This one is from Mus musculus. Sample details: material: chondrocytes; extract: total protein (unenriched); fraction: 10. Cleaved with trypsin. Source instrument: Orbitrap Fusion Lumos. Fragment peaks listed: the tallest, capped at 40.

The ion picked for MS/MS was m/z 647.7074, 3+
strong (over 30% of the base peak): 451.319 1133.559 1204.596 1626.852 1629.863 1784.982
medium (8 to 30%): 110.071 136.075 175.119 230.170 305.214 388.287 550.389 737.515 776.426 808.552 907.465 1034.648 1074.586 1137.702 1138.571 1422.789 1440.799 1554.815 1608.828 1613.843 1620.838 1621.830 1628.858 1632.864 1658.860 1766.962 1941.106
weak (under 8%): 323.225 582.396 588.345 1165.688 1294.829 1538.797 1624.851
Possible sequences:
1. [TMTpro]-K[TMTpro]APEMSTSVVQR, confident, 99%
PTMs: a TMTpro tag on the N-terminus and a TMTpro tag on K1
Molecular formula: C71[13C]14H147N19[15N]4O25S
Monoisotopic mass: 1940.1010 Da
Precursor error: -0.3 ppm
Matched intensity: 34%
Cleavages seen: 7 of 11
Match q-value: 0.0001
Protein: Formin-binding protein 4 (Fnbp4, Q6ZQ03)
Measured neutral mass: 1940.100 Da
Order not fixed by the main ion series: P3-E4, S6-T7, V9-Q11
Fragment ions: {"y1": 175.119, "cleaved tag": 305.214, "y5": 588.345, "b1": 737.515, "y7": 776.426, "b2": 808.552, "y8": 907.465, "b4": 1034.648, "y10": 1133.559, "b5": 1165.688, "y11": 1204.596, "b8-H2O": 1422.789, "b8": 1440.799, "precursor": 1941.106}